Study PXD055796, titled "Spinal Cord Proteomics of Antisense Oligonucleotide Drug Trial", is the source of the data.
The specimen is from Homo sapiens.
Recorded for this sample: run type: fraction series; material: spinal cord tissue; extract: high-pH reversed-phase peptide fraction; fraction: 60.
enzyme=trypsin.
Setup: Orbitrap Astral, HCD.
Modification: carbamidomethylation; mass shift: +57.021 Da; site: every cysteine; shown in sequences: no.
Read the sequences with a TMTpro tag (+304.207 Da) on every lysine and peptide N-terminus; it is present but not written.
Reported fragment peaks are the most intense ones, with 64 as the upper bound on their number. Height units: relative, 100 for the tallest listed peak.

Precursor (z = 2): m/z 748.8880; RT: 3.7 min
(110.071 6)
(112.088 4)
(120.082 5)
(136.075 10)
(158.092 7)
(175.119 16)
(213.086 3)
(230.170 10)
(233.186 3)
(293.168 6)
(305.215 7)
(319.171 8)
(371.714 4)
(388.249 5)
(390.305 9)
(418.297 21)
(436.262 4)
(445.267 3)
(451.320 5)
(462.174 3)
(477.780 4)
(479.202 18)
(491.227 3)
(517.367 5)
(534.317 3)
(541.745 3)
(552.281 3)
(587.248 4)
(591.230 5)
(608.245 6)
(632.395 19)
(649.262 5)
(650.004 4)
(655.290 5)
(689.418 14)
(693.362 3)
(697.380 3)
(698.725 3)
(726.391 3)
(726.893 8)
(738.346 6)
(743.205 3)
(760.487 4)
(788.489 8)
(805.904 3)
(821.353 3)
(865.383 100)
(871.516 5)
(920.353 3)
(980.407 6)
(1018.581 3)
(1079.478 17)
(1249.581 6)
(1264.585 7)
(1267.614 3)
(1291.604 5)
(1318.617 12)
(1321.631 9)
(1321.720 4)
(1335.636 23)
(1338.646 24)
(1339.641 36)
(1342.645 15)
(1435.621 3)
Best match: LVDGVTECSGR [0.99]
Modifications: only the fixed ones
Molecular formula: C55[13C]7H106N16[15N]2O22S
Error: -0.7 ppm
Explained intensity: 50%
Backbone bonds with an ion: 9 of 10
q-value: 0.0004
From protein: Scavenger receptor cysteine-rich type 1 protein M130 (CD163, Q86VB7)
Measured neutral mass: 1495.761 Da
Order taken from the database: S9-G10
Assigned peaks: 865.383 -> y_8 | 418.297 -> b_1 | 632.395 -> b_3 | 479.202 -> y_4 | 1079.478 -> y_10 | 175.119 -> y_1 | 689.418 -> b_4 | 390.305 -> a_1 | 319.171 -> y_3 | 788.489 -> b_5 | 305.215 -> tag ion | 158.092 -> y_1-NH3 | 980.407 -> y_9 | 608.245 -> y_5 | 591.230 -> y_5-NH3 | 871.516 -> b_6-H2O | 517.367 -> b_2 | 112.088 -> imm(R-NH3) | 760.487 -> a_5 | 1018.581 -> b_7 | 462.174 -> y_4-NH3